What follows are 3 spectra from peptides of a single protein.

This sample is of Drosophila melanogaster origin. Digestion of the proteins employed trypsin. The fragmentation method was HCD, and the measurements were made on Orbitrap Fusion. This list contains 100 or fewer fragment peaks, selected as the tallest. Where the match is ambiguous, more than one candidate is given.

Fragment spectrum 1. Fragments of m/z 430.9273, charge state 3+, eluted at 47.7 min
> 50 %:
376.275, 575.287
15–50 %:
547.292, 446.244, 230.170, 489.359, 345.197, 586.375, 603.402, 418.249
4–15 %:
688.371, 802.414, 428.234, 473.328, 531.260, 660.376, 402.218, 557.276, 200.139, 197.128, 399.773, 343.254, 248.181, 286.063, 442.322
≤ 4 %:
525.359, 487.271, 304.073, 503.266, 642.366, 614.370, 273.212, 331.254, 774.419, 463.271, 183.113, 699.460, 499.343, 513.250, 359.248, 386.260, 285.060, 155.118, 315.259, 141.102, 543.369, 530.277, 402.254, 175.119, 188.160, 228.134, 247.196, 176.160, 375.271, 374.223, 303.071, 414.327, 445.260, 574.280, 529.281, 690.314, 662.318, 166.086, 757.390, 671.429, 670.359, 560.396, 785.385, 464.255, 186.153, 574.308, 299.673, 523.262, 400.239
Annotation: 376.275 (y1) | 489.359 (y2) | 603.402 (y3) | 345.197 (b1) | 446.244 (b2) | 575.287 (b3) | 688.371 (b4) | 802.414 (b5) | 359.248 (y1-NH3) | 586.375 (y3-NH3) | 699.460 (y4-NH3) | 428.234 (b2-H2O) | 557.276 (b3-H2O) | 670.359 (b4-H2O) | 785.385 (b5-NH3) | 418.249 (a2) | 547.292 (a3) | 660.376 (a4) | 774.419 (a5) | 200.139 (internal IN-CO) | 228.134 (internal IN) | 230.170 (whole tag)
Shortlist: {"[TMT6plex]-DTEINIK[TMT6plex]": 0.99}

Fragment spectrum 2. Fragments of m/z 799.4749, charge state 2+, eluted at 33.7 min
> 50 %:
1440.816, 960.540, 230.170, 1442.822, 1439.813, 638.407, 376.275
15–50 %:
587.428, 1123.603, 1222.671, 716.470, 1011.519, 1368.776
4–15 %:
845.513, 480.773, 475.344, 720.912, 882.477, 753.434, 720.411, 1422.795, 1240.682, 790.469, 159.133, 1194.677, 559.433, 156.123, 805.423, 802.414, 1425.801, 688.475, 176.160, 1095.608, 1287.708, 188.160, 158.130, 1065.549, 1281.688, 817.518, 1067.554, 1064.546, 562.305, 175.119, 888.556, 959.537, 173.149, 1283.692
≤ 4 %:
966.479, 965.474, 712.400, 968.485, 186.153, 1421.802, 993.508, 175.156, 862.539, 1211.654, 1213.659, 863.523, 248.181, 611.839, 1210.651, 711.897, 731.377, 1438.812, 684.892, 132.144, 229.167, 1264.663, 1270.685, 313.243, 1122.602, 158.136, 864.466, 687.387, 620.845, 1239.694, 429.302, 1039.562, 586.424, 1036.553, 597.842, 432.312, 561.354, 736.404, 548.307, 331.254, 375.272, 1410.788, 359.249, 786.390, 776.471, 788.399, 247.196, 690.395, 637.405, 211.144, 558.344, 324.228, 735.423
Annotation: 376.275 (y1) | 475.344 (y2) | 638.407 (y3) | 753.434 (y4) | 882.477 (y5) | 1011.519 (y6) | 587.428 (b1) | 716.470 (b2) | 845.513 (b3) | 960.540 (b4) | 480.773 (b4^2) | 1123.603 (b5) | 562.305 (b5^2) | 1222.671 (b6) | 611.839 (b6^2) | 359.249 (y1-NH3) | 735.423 (y4-H2O) | 736.404 (y4-NH3) | 864.466 (y5-H2O) | 993.508 (y6-H2O) | 559.433 (a1) | 688.475 (a2) | 817.518 (a3) | 1095.608 (a5) | 1194.677 (a6) | 790.469 (precursor-H2O^2) | 230.170 (whole tag)
Shortlist: {"[TMT6plex]-K[TMT6plex]EEDYVK[TMT6plex]": 0.99}

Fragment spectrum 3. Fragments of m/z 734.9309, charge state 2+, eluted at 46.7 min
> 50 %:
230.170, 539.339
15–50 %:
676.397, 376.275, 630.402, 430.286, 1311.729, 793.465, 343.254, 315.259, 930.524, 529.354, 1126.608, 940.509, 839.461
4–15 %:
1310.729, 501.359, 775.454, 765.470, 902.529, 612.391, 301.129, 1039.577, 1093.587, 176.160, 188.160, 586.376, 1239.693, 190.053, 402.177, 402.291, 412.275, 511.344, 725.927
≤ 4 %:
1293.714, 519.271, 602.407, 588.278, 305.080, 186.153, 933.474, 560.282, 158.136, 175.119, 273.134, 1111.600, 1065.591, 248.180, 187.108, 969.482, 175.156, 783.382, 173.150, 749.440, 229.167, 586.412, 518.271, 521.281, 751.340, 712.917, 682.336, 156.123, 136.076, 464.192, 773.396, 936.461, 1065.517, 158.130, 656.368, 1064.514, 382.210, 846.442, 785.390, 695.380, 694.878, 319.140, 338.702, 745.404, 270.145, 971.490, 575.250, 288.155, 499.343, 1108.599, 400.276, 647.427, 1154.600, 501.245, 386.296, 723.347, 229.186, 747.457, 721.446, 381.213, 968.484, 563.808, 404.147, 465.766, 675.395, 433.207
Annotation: 376.275 (y1) | 539.339 (y2) | 676.397 (y3) | 839.461 (y4) | 940.509 (y5) | 1039.577 (y6) | 1126.608 (y7) | 563.808 (y7^2) | 343.254 (b1) | 430.286 (b2) | 529.354 (b3) | 630.402 (b4) | 793.465 (b5) | 930.524 (b6) | 465.766 (b6^2) | 1093.587 (b7) | 1108.599 (y7-H2O) | 412.275 (b2-H2O) | 511.344 (b3-H2O) | 612.391 (b4-H2O) | 775.454 (b5-H2O) | 315.259 (a1) | 402.291 (a2) | 501.359 (a3) | 602.407 (a4) | 765.470 (a5) | 902.529 (a6) | 1065.591 (a7) | 725.927 (precursor-H2O^2) | 187.108 (internal SV) | 270.145 (internal SVT-H2O) | 273.134 (internal YH-CO) | 288.155 (internal SVT) | 301.129 (internal YH) | 402.177 (internal TYH) | 464.192 (internal YHY) | 501.245 (internal VTYH) | 136.076 (Y immonium) | 230.170 (whole tag)
Shortlist: {"[TMT6plex]-ISVTYHYK[TMT6plex]": 0.99}

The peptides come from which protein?
Trehalose 6-phosphate phosphatase (Tppl, Q9VM18).

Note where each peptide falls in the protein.
KEEDYVK (12-18), DTEINIK (54-60), ISVTYHYK (143-150).

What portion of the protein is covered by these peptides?
22 of 276 residues; coverage 8%.